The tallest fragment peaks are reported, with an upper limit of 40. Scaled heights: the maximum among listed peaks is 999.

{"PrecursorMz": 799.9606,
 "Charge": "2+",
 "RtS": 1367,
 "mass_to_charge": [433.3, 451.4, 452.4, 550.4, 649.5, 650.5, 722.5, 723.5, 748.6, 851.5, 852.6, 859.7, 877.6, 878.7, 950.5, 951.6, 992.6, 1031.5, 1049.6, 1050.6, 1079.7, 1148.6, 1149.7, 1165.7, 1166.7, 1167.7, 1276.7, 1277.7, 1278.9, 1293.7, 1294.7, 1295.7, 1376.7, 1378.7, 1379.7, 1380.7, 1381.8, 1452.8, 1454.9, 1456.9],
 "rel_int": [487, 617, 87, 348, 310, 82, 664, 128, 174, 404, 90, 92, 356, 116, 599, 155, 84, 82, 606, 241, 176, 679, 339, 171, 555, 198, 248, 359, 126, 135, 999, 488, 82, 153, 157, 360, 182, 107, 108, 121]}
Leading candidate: (+304.21)-QSSDEVVVK(+304.21) (99%)
Marked peaks:
- y1, 451.4
- y2, 550.4
- y3, 649.5
- y4, 748.6
- y5, 877.6
- y6, 992.6
- y7, 1079.7
- y8, 1166.7
- b1, 433.3
- b4, 722.5
- b5, 851.5
- b6, 950.5
- b7, 1049.6
- b8, 1148.6
- y5-H2O, 859.7
- b7-H2O, 1031.5
- y1 M+1, 452.4
- y3 M+1, 650.5
- b4 M+1, 723.5
- b5 M+1, 852.6
- y5 M+1, 878.7
- b6 M+1, 951.6
- b7 M+1, 1050.6
- b8 M+1, 1149.7
- y8 M+1, 1167.7

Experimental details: In terms of species, the sample is from Rattus rattus. Sample details: material: INS-1E insulinoma cells; strain: INS-1E. Protein digestion was performed with trypsin. Which instrument and fragmentation? LTQ Orbitrap Velos and CID. Fragment m/z values are accurate only to about 0.5.